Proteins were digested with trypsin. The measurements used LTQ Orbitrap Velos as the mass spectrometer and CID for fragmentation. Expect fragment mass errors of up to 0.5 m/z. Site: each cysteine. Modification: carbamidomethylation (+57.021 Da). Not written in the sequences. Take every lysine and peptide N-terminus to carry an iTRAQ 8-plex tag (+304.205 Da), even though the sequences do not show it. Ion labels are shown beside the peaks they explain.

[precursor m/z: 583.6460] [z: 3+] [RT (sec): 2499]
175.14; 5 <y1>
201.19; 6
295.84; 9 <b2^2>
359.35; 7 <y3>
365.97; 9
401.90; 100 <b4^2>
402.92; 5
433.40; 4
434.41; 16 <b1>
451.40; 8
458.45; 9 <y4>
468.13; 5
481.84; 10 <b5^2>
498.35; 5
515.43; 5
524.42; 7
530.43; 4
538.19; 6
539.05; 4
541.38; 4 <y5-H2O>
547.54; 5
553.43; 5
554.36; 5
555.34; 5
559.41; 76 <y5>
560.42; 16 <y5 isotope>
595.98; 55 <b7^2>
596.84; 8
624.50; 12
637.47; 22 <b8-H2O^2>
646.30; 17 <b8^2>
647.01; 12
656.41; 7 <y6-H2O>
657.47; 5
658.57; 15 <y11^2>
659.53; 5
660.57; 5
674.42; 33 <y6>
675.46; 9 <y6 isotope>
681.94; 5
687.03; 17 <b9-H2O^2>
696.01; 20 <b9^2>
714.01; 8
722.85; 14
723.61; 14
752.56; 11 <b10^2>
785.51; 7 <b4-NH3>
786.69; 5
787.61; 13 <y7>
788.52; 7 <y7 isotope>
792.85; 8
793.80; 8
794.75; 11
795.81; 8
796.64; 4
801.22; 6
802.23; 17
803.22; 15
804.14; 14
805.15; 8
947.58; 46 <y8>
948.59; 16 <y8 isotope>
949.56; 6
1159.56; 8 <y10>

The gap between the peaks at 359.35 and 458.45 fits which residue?
The two peaks differ by 99.10; this matches valine (V), residue mass 99.07.

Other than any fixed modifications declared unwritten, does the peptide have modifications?
No, none.

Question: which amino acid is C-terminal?
That is arginine (R).

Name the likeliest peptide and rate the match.
ERPDCLDTVLAR 0.99